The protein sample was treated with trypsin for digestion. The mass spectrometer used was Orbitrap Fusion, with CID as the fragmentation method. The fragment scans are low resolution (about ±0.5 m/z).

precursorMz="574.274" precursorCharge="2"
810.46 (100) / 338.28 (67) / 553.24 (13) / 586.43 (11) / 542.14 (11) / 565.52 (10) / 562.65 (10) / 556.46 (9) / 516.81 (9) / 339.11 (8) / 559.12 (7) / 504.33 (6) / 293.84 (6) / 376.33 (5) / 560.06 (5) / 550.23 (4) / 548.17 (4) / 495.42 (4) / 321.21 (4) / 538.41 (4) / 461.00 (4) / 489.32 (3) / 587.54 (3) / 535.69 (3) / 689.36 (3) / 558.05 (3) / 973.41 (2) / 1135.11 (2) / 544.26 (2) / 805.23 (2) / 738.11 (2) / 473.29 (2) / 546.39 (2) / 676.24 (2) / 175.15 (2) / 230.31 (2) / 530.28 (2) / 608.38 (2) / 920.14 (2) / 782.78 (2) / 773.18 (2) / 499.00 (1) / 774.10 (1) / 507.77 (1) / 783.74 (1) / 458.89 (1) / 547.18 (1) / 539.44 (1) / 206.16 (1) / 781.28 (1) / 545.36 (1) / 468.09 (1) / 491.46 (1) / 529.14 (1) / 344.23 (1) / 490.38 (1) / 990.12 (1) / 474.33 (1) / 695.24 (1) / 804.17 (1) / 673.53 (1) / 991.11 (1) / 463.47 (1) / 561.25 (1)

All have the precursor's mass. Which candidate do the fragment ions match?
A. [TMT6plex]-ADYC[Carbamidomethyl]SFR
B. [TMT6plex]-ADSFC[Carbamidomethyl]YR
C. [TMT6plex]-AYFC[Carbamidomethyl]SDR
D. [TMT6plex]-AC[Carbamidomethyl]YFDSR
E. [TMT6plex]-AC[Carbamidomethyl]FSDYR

Option: E; peptide: [TMT6plex]-AC[Carbamidomethyl]FSDYR.

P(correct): 0.90
Peak labels: [(321.21, "y2-NH3"), (338.28, "y2"), (565.52, "p-H2O++"), (810.46, "b5"), (973.41, "b6")]